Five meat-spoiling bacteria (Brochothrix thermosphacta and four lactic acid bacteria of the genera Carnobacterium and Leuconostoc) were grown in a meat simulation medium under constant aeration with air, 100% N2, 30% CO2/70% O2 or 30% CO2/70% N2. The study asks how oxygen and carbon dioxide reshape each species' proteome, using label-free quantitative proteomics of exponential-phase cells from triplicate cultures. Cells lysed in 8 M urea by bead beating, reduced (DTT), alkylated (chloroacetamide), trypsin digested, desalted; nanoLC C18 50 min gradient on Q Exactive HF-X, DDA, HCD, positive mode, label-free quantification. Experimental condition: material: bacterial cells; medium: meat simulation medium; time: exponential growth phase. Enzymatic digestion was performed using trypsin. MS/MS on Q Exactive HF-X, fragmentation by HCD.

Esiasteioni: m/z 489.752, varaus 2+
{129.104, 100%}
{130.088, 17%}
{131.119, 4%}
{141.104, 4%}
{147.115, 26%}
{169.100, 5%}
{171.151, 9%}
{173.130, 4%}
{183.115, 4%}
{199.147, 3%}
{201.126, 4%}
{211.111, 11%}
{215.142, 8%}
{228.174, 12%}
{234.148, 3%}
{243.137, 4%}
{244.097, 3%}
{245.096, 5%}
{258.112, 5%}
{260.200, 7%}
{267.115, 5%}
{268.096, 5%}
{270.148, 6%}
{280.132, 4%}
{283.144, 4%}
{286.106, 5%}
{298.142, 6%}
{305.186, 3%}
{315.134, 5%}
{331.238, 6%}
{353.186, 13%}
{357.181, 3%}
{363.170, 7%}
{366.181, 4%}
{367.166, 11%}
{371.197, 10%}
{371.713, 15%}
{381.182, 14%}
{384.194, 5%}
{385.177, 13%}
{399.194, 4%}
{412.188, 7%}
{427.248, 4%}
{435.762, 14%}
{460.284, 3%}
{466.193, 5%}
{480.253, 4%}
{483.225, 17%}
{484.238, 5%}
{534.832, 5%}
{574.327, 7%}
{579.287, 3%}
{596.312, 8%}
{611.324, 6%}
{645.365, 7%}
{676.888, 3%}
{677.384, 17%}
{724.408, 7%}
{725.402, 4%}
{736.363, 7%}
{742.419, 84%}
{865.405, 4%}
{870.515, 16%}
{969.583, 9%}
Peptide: LEEMTVEK
Confidence: strong, 90%
Calculated monoisotopic mass: 977.4739 Da; Matched intensity: 10%; Cleavages seen: 3 of 7; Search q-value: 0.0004; Order not fixed by the main ion series: E3-E7
Assigned peaks:
ion	m/z
y1-NH3	130.088
y1	147.115
a2	215.142
b2	243.137
y6	736.363
y7	865.405